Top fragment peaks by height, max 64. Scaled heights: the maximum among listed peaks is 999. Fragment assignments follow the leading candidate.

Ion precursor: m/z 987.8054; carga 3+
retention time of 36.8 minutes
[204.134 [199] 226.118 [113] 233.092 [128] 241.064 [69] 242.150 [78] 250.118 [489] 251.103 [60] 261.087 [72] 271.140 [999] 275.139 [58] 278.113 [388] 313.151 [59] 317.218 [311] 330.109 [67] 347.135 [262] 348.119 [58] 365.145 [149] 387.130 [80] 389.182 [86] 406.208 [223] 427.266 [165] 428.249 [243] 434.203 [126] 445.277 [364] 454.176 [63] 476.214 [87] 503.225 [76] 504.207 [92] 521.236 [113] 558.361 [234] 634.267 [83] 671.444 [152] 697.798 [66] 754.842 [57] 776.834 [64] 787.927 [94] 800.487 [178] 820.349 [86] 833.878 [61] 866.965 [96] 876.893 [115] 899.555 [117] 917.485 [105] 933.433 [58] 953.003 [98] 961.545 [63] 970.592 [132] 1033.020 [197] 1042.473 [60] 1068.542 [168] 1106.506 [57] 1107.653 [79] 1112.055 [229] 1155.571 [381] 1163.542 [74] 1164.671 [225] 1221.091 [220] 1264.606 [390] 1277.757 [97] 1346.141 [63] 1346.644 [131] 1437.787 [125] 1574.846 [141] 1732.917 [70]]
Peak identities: [(204.134, "y2 +GK"), (317.218, "y3 +L"), (445.277, "y4 +Q"), (558.361, "y5 +I"), (671.444, "y6 +L"), (800.487, "y7 +E"), (899.555, "y8 +V"), (970.592, "y9 +A"), (1107.653, "y10 +H"), (1164.671, "y11 +G"), (1277.757, "y12 +I"), (1437.787, "y13 +C(+57.02)"), (1574.846, "y14 +H"), (787.927, "y14²⁺"), (1732.917, "y16 +SA"), (866.965, "y16²⁺"), (917.485, "y17²⁺ +T"), (953.003, "y18²⁺ +A"), (1033.020, "y19²⁺ +C(+57.02)"), (1068.542, "y20²⁺ +A"), (1112.055, "y21²⁺ +S"), (1155.571, "y22²⁺ +S"), (1221.091, "y23²⁺ +M"), (1264.606, "y24²⁺ +S"), (1346.141, "y25²⁺ +Y"), (271.140, "b3 +GVN"), (434.203, "b4 +Y"), (521.236, "b5 +S"), (427.266, "y4-H2O"), (428.249, "y4-NH3"), (503.225, "b5-H2O"), (504.207, "b5-NH3"), (634.267, "b6-H2O"), (406.208, "a4"), (233.092, "internal YS-H2O"), (242.150, "internal IQ"), (250.118, "internal NY-CO"), (251.103, "internal YS"), (278.113, "internal NY"), (347.135, "internal NYS-H2O"), (365.145, "internal NYS"), (1346.644, "y25²⁺ 13C")]
Proposed peptides:
* GVNYSMSSAC(+57.02)ATSAHC(+57.02)IGHAVELIQLGK (confidence 99%)
Modified residues: carbamidomethylation on C10 and carbamidomethylation on C16
Formula: C124H201N37O41S3
Calculated monoisotopic mass: 2960.3943 Da
Backbone bonds with an ion: 23 of 27
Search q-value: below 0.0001
Residues whose order the peaks leave open: G1-N3, S13-A14, G27-K28

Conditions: The sample derives from Aliivibrio salmonicida LFI1238. Sample details: strain: LFI1238; medium: minimal medium with 1% beta-chitin as sole carbon source; time: mid-exponential phase. Enzyme used for proteolysis: trypsin. The mass spectrometer used was Q Exactive, with HCD as the fragmentation method.